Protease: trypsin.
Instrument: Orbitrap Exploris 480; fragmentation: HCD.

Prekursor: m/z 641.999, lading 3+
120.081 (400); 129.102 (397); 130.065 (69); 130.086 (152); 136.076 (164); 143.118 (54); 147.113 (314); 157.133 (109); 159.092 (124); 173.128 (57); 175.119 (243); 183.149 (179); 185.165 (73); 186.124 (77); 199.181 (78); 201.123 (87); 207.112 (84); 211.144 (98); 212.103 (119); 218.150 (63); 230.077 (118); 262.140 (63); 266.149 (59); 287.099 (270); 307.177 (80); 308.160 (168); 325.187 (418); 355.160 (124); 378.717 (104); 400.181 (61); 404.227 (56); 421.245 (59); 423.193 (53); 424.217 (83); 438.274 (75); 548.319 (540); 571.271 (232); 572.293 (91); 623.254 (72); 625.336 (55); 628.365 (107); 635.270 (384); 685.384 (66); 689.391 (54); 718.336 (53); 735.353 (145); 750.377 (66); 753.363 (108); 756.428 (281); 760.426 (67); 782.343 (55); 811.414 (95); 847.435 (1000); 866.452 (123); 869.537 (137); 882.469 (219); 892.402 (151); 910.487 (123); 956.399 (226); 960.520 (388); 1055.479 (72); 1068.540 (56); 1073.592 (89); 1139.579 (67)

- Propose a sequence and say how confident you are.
  * ALKDSIQIVSSFPDM(ox)EK	very high

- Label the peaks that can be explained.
  120.081 imm F
129.102 y1-H2O
130.086 y1-NH3
147.113 y1
157.133 a2
212.103 y3++
378.717 b7++
423.193 y3
571.271 y5-CH4SO
628.365 b6
635.270 y5
685.384 b13-NH3++
756.428 b7
782.343 y6
892.402 y8-CH4SO
956.399 y8
1055.479 y9

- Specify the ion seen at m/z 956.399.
  For m/z 956.399, the assignment is y8: the last 8 residues (SSFPDMEK), charge 1+.

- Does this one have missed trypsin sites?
  Total missed: 1 (after K3).

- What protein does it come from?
  Trigger factor-like protein TIG, Chloroplastic (TIG, Q8S9L5), residues 183 to 199; number of other genes with the same peptide: 1.